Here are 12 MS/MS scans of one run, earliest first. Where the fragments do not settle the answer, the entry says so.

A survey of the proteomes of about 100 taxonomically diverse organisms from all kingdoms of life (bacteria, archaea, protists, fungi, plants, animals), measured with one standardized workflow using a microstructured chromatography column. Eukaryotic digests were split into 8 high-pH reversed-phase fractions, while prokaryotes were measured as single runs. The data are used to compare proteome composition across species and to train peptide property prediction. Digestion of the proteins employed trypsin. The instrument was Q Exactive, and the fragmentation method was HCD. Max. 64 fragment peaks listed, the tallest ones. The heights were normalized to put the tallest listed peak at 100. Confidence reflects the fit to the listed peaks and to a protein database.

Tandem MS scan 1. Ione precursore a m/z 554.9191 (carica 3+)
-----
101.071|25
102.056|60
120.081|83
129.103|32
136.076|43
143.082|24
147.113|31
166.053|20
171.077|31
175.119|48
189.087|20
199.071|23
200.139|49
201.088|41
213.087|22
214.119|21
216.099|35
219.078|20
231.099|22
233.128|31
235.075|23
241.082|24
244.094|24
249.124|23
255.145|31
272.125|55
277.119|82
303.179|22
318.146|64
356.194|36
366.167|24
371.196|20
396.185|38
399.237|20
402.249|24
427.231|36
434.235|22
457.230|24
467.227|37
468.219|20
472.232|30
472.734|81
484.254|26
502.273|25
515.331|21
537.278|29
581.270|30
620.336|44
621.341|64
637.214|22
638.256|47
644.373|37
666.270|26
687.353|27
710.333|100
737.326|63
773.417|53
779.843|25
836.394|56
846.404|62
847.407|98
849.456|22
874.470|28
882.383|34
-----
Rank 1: NEGAENIPEGQAQQR plus a sodium ion in place of a proton (+21.982 Da), site not determined - 40%
Peak annotations:
- 101.071: Q immonium
- 102.056: E immonium
- 175.119: y1
- 216.099: a2
- 244.094: b2
- 303.179: y2
- 457.230: y8++
- 502.273: y4
- 637.214: b6
- 687.353: y6
- 710.333: y13++

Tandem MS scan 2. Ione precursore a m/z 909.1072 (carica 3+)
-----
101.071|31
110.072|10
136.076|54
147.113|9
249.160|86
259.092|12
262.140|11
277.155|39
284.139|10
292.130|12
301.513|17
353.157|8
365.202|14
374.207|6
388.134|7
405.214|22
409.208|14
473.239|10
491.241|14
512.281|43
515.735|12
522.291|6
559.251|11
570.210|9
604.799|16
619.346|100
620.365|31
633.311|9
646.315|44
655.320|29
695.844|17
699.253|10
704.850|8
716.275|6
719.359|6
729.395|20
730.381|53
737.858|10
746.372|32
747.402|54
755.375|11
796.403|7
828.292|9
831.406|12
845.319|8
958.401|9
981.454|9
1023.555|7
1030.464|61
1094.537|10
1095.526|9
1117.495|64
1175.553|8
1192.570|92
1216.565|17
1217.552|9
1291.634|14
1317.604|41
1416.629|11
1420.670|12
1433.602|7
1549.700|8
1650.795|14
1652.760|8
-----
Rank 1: TNHIGHTGYLNTVTVSPD(-18.01)GSLC(+57.02)ASGGK - 20% / TNHIGHTGYLNTVTVSPDGS(-18.01)LC(+57.02)ASGGK - 10% / TNHIGHTGYLNTVTVSPDGSLC(+57.02)AS(-18.01)GGK - 10%
Peak annotations (first sequence):
- 110.072: H immonium
- 136.076: Y immonium
- 147.113: y1
- 353.157: b3
- 515.735: y11++
- 559.251: y12++
- 604.799: b11++
- 646.315: b12-H2O++
- 655.320: b12++
- 695.844: b13-H2O++
- 704.850: b13++
- 746.372: b14-H2O++
- 755.375: b14++
- 796.403: b15-NH3++
- 981.454: b9
- 1030.464: y11
- 1094.537: b10
- 1117.495: y12
- 1216.565: y13
- 1317.604: y14

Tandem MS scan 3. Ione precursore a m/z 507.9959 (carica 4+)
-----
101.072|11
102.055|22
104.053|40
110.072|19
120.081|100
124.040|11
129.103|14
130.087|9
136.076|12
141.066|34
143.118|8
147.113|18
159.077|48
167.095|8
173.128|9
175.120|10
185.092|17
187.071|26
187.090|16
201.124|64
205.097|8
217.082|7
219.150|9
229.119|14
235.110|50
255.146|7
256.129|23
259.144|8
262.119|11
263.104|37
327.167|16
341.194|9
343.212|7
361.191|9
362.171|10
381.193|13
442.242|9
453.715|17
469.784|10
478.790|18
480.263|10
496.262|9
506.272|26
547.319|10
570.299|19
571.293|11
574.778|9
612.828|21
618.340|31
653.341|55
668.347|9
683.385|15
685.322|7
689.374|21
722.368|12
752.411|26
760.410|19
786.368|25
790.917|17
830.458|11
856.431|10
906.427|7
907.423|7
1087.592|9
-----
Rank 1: GEMMDLQHGSLFLQTH(+57.02)K - 90%
Peak annotations:
- 101.072: Q immonium
- 102.055: E immonium
- 104.053: M immonium
- 110.072: H immonium
- 120.081: F immonium
- 129.103: y1-H2O
- 130.087: y1-NH3
- 147.113: y1
- 159.077: a2
- 187.071: b2
- 341.194: y2
- 442.242: y3
- 570.299: y4
- 571.293: y14+++
- 612.828: y10++
- 668.347: y11-NH3++
- 683.385: y5
- 790.917: y13++
- 830.458: y6
- 856.431: y14++
- 1087.592: y9

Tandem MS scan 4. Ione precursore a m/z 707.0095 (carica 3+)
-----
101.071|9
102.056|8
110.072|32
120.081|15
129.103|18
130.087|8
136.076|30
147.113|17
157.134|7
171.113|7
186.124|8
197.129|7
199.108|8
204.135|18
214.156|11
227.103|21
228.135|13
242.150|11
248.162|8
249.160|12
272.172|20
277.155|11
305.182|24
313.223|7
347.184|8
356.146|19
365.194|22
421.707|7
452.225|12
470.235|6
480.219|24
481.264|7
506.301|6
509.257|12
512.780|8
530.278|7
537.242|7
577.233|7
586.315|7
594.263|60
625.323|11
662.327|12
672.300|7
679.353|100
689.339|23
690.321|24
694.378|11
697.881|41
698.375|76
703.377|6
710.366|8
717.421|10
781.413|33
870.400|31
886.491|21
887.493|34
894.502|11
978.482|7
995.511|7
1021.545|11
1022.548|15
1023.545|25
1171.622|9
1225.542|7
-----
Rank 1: GETK(+57.02)SFYPEEISSM(+15.99)VLTK - 25% / (+57.02)-GETKSFYPEEISSM(+15.99)VLTK - 10%
Peak annotations (first sequence):
- 102.056: E immonium
- 120.081: F immonium
- 129.103: y1-H2O
- 130.087: y1-NH3
- 136.076: Y immonium
- 147.113: y1
- 248.162: y2
- 356.146: int(PEE)
- 625.323: y11++
- 690.321: b6-NH3
- 694.378: y6
- 717.421: y7-CH4SO
- 781.413: y7
- 870.400: b7
- 894.502: y8
- 1023.545: y9
- 1225.542: b10

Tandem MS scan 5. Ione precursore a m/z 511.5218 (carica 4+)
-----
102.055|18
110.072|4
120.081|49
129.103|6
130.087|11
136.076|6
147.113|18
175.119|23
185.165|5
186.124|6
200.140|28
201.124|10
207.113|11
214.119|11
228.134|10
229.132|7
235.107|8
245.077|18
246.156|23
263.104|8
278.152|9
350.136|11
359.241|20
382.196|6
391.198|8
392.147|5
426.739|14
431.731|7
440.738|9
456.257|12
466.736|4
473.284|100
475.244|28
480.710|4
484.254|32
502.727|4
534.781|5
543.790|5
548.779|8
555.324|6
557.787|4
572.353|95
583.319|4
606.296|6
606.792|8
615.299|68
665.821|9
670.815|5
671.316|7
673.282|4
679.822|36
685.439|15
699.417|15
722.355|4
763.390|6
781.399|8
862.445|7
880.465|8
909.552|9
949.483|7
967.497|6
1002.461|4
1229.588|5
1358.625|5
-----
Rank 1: NIK(+57.02)HSGSVSFDEIVNIAR - 45% / NIKH(+57.02)SGSVSFDEIVNIAR - 20%
Peak annotations (first sequence):
- 102.055: E immonium
- 110.072: H immonium
- 120.081: F immonium
- 175.119: y1
- 186.124: int(VN-CO)
- 200.140: a2
- 207.113: int(SF-CO)
- 214.119: int(VN)
- 228.134: b2
- 229.132: y2-NH3
- 235.107: int(SF)
- 245.077: int(DE)
- 246.156: y2
- 263.104: int(FD)
- 350.136: int(SFD)
- 359.241: y3
- 382.196: b7-H2O++
- 391.198: b7++
- 392.147: int(FDE)
- 431.731: b8-H2O++
- 440.738: b8++
- 456.257: y4-NH3
- 473.284: y4
- 475.244: b9-H2O++
- 484.254: b9++
- 548.779: b10-H2O++
- 555.324: y5-NH3
- 557.787: b10++
- 572.353: y5
- 606.296: b11-H2O++
- 606.792: b11-NH3++
- 615.299: b11++
- 670.815: b12-H2O++
- 671.316: b12-H2O++ M+1
- 679.822: b12++
- 685.439: y6
- 763.390: b7-H2O
- 781.399: b7
- 880.465: b8
- 949.483: b9-H2O
- 967.497: b9
- 1229.588: b11
- 1358.625: b12

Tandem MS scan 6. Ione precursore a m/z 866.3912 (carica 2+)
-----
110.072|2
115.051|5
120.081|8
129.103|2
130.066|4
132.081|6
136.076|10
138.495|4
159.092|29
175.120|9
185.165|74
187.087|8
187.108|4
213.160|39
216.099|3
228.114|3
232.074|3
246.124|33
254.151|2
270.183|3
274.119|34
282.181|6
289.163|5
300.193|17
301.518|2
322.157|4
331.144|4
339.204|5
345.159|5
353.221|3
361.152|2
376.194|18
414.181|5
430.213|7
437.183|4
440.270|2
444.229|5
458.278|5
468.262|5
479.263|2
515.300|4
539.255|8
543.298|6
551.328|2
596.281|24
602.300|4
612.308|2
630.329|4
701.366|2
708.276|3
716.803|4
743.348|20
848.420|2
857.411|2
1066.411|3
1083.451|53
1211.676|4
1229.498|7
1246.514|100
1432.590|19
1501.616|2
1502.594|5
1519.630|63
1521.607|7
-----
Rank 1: LVSWYD(-18.01)NEFGYSNR - 65% / LVSWYDNE(-18.01)FGYSNR - 20%
Peak annotations (first sequence):
- 120.081: F immonium
- 136.076: Y immonium
- 159.092: W immonium
- 175.120: y1
- 185.165: a2
- 187.108: int(VS)
- 213.160: b2
- 246.124: int(SW-CO)
- 274.119: int(SW)
- 282.181: b3-H2O
- 289.163: y2
- 300.193: b3
- 376.194: y3
- 437.183: int(SWY)
- 468.262: b4-H2O
- 539.255: y4
- 596.281: y5
- 716.803: y11++
- 743.348: y6
- 1066.411: y9-NH3
- 1083.451: y9
- 1229.498: y10-NH3
- 1246.514: y10
- 1432.590: y11
- 1501.616: y12-H2O
- 1502.594: y12-NH3
- 1519.630: y12

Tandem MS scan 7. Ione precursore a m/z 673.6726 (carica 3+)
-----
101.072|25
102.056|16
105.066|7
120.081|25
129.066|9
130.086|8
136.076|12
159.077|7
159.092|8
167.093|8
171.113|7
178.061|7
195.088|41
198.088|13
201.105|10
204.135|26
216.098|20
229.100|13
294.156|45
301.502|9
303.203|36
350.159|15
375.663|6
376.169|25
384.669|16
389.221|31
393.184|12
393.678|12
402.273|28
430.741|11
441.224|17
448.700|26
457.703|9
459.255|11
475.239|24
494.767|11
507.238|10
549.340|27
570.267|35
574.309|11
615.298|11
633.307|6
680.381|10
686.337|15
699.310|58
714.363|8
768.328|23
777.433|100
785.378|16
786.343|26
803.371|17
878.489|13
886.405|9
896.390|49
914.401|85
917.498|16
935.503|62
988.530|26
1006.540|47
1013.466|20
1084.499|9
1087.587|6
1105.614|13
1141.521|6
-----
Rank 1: none found

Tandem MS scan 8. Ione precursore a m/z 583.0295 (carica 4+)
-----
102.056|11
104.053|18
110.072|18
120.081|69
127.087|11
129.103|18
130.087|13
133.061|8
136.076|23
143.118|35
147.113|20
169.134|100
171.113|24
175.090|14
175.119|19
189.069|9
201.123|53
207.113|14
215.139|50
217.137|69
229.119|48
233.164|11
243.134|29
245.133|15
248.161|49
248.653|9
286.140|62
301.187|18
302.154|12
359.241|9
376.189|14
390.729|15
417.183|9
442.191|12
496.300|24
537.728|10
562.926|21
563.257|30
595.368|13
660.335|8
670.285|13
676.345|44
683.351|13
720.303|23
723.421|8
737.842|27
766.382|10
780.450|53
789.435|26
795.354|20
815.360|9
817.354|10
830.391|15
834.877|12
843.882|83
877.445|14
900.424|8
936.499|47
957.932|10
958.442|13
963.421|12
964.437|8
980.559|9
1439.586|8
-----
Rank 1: IMGLDLPDGGHLTH(+57.02)GYM(+15.99)SDVK - 20% / IMGLDLPDGGH(+57.02)LTHGYM(+15.99)SDVK - 15%
Peak annotations (first sequence):
- 104.053: M immonium
- 110.072: H immonium
- 129.103: y1-H2O
- 130.087: y1-NH3
- 136.076: Y immonium
- 147.113: y1
- 217.137: a2
- 245.133: b2
- 286.140: int(GLD)
- 302.154: b3
- 417.183: int(MGLD)
- 562.926: y15+++
- 563.257: y15+++ M+1
- 737.842: y13++
- 795.354: y14++
- 815.360: y7
- 834.877: y15-H2O++
- 843.882: y15++
- 900.424: y16++
- 957.932: y17++
- 958.442: y17++ M+1

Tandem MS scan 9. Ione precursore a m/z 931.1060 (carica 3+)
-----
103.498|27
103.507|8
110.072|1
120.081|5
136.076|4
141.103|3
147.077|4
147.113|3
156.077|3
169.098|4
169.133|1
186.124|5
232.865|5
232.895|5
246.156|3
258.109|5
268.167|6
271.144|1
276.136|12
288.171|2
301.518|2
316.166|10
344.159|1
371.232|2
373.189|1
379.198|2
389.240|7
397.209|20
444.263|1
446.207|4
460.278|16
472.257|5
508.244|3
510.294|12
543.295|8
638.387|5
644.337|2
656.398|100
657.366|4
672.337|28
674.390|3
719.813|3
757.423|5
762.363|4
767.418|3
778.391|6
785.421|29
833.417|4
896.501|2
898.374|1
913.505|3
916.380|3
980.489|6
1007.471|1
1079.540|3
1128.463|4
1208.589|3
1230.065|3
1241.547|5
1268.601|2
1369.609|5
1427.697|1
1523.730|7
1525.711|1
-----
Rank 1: FK(+57.02)PAYNPYTEPSMEVFSYHEGLK - 35%
Peak annotations:
- 110.072: H immonium
- 120.081: F immonium
- 136.076: Y immonium
- 147.113: y1
- 316.166: b2-NH3
- 762.363: y13++
- 778.391: b6
- 833.417: y7
- 980.489: y8
- 1007.471: y17++
- 1079.540: y9
- 1208.589: y10
- 1230.065: y21++
- 1268.601: b10
- 1523.730: y13

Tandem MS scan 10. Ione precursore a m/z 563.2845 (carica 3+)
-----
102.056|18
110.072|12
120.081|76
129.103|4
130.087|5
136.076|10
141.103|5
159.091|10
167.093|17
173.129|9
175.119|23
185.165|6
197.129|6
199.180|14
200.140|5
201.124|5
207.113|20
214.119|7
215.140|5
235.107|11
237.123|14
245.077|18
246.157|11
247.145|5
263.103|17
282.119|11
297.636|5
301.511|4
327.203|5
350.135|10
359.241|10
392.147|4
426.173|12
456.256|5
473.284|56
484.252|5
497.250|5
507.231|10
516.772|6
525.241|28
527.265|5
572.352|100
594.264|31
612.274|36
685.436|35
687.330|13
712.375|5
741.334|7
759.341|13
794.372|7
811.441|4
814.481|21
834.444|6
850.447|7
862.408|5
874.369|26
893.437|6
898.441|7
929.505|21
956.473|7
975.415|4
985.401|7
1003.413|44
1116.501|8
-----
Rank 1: H(+57.02)SGSVSFDEIVNIAR - 70%
Peak annotations:
- 102.056: E immonium
- 110.072: H immonium
- 120.081: F immonium
- 167.093: a1
- 175.119: y1
- 207.113: int(SF-CO)
- 214.119: int(VN)
- 235.107: int(SF)
- 245.077: int(DE)
- 246.157: y2
- 263.103: int(FD)
- 282.119: b2
- 297.636: b6-H2O++
- 327.203: int(IVN)
- 350.135: int(SFD)
- 359.241: y3
- 392.147: int(FDE)
- 426.173: b4
- 456.256: y4-NH3
- 473.284: y4
- 497.250: a5
- 507.231: b5-H2O
- 525.241: b5
- 572.352: y5
- 594.264: b6-H2O
- 612.274: b6
- 685.436: y6
- 741.334: b7-H2O
- 759.341: b7
- 814.481: y7
- 874.369: b8
- 929.505: y8
- 975.415: a9
- 985.401: b9-H2O
- 1003.413: b9
- 1116.501: b10

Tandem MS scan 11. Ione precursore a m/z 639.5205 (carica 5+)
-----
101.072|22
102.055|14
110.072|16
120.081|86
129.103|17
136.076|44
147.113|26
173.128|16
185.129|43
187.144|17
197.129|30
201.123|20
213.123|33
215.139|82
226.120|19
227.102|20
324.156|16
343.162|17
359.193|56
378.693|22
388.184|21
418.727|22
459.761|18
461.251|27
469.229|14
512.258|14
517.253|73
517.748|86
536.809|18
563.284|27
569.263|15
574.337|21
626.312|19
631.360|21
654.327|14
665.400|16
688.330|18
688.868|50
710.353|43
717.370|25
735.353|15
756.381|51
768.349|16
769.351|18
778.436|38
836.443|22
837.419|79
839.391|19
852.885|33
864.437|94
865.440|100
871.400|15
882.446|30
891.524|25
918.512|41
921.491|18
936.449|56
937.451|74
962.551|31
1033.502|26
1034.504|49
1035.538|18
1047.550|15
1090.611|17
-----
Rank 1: KPGYHAPVALLNDIPQSTEQYDPFAEHR - 90%
Peak annotations:
- 101.072: Q immonium
- 102.055: E immonium
- 110.072: H immonium
- 120.081: F immonium
- 136.076: Y immonium
- 343.162: int(LND)
- 378.693: y6++
- 388.184: y9+++
- 461.251: b9++
- 512.258: y4
- 517.748: y8++
- 574.337: b11++
- 631.360: b12++
- 654.327: b6
- 688.868: b13++
- 756.381: y6
- 852.885: y14++
- 871.400: y7
- 921.491: b9

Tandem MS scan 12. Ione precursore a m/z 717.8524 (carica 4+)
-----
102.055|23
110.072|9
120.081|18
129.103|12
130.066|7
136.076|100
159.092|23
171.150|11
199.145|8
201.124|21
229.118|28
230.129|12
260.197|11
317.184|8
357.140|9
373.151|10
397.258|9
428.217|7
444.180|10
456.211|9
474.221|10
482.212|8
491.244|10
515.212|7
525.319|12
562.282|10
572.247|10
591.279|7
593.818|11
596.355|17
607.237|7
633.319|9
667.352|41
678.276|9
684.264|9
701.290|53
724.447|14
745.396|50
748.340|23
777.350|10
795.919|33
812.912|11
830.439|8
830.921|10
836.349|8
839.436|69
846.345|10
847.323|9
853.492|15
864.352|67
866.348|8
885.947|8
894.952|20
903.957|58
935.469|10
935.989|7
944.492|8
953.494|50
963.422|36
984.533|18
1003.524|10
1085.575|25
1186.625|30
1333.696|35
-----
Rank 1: not identified